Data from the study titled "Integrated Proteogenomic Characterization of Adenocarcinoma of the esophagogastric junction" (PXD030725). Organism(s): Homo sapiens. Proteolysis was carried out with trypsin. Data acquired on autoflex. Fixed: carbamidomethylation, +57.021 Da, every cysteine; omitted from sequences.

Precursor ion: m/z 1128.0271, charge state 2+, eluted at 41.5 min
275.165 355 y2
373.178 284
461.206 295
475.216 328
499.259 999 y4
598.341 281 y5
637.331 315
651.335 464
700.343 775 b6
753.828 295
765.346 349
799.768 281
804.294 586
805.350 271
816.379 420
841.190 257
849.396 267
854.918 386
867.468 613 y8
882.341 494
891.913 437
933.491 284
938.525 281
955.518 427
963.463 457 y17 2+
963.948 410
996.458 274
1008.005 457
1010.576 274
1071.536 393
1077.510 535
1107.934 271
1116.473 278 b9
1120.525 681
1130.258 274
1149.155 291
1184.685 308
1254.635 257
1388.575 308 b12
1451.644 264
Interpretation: SIEELQDWDGQSPATVSHQK (strong, 90%)
Mods: none
Precursor mass error: -4.7 ppm
Share of listed intensity explained: 26%
Backbone bonds with an ion: 7 of 19
Protein: Dihydropyrimidine dehydrogenase [NADP(+)] (DPYD, Q12882)
Location: 842-861
Protein's organism: Homo sapiens
Observed mass: 2254.040 Da